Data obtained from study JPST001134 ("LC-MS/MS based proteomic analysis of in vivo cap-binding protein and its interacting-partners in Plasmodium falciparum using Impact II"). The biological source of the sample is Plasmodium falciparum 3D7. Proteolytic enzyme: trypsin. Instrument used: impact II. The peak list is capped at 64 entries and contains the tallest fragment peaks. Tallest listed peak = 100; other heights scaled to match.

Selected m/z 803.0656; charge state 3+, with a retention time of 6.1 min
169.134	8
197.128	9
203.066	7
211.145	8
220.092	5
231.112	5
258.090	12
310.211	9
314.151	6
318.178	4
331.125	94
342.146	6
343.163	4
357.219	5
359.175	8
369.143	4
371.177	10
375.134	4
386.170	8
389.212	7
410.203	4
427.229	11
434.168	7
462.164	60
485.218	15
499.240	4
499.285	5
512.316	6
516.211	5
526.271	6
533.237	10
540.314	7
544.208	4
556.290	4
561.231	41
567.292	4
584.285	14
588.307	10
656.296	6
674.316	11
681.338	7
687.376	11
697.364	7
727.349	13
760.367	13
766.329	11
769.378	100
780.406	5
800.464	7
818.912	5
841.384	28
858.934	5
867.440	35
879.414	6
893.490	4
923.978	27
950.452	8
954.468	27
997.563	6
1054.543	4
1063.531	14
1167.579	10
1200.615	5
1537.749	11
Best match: SDQMVLPVPC(+57.02)LNVINGGSHAGNK - almost certain, 99%
Modified residues: carbamidomethylation on C10 | Chemical formula: C101H167N31O33S2 | Explained intensity: 79% | Backbone bonds with an ion: 14 of 22
Fragment ions: internal PV-28 169.134, internal PV 197.128, b(2) 203.066, internal LP 211.145, internal PC(+57.02) 258.090, internal VLP 310.211, y(3) 318.178, b(3) 331.125, internal QMV 359.175, internal PC(+57.02)L 371.177, internal DQM 375.134, y(4) 389.212, a(4) 434.168, b(4) 462.164, internal PC(+57.02)LN 485.218, y(5) 526.271, a(5) 533.237, b(5)-17 544.208, b(5) 561.231, internal PVPC(+57.02)L 567.292, internal PC(+57.02)LNV 584.285, b(6)-18 656.296, b(6) 674.316, internal PVPC(+57.02)LN 681.338, internal PC(+57.02)LNVI 697.364, y(8) 727.349, y(15)-18(2+) 760.367, y(15)(2+) 769.378, y(16)(2+) 818.912, y(9) 841.384, y(17)-17(2+) 858.934, y(17)(2+) 867.440, y(18)(2+) 923.978, b(9)-17 950.452, y(10) 954.468, y(12) 1167.579, y(15) 1537.749